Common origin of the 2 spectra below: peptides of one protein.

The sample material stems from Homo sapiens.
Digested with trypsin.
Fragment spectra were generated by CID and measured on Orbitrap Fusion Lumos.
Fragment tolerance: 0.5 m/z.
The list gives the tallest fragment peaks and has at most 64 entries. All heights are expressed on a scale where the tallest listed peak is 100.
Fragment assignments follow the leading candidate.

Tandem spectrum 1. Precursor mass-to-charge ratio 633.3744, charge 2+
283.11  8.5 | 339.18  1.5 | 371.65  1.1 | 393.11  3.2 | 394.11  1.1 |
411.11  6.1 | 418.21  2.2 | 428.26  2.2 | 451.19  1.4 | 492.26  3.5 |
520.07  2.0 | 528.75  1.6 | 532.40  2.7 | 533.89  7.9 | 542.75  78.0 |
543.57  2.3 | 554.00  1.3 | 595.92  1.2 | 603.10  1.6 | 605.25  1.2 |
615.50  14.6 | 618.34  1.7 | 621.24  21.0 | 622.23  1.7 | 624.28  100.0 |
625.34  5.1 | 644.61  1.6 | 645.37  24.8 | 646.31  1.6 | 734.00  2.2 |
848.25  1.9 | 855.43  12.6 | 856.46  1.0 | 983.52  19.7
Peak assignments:
  283.11 y2
  393.11 y3-H2O
  411.11 y3
  418.21 b1
  532.40 b2
  621.24 y5
  622.23 y5 iso1
  624.28 parent-H2O(2+)
  645.37 b3
  646.31 b3 iso1
  855.43 b5
  856.46 b5 iso1
  983.52 b6
Top hit: [+304.2071]-INLPIQTY
Assignment confidence: confident

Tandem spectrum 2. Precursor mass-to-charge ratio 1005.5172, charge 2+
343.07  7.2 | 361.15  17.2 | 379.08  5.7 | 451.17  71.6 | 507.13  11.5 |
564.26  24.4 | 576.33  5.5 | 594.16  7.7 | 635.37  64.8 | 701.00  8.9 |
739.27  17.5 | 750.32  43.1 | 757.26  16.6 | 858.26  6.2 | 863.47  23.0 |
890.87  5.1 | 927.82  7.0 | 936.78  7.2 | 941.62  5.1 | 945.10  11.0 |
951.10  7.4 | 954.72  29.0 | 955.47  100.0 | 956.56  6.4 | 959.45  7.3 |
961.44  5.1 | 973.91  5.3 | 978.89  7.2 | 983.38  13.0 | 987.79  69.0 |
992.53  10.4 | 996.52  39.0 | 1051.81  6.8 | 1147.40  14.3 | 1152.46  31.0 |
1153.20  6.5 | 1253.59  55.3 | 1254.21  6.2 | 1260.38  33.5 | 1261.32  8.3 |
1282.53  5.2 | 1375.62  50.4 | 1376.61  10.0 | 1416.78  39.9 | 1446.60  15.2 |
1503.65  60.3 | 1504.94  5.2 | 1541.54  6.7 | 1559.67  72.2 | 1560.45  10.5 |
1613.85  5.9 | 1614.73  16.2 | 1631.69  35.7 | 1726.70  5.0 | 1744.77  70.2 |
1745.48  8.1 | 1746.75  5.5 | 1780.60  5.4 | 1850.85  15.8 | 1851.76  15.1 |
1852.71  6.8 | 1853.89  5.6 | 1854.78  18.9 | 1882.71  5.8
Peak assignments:
  361.15 b3-H2O
  379.08 b3
  451.17 y1
  507.13 b4
  564.26 y2
  576.33 b5-H2O
  594.16 b5
  635.37 y3
  739.27 b6-H2O
  750.32 y4
  757.26 b6
  858.26 b7
  863.47 y5
  936.78 y13(2+)
  992.53 y6
  996.52 parent-H2O(2+)
  1147.40 b9
  1152.46 y7
  1253.59 y8
  1260.38 b10
  1261.32 b10 iso1
  1375.62 b11
  1376.61 b11 iso1
  1416.78 y9
  1446.60 b12
  1503.65 y10
  1541.54 b13-H2O
  1559.67 b13
  1613.85 y11-H2O
  1614.73 y11-NH3
  1631.69 y11
  1726.70 y12-H2O
  1744.77 y12
  1854.78 y13-H2O
Top hit: HQIQSYTC[+57.0215]EIDALK[+304.2071]
Assignment confidence: confident

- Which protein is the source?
  Desmin (DES, P17661).

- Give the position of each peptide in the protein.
  HQIQSYTCEIDALK (326-339), INLPIQTY (416-423).

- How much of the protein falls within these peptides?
  Covered: 22 of 470 residues = 5%.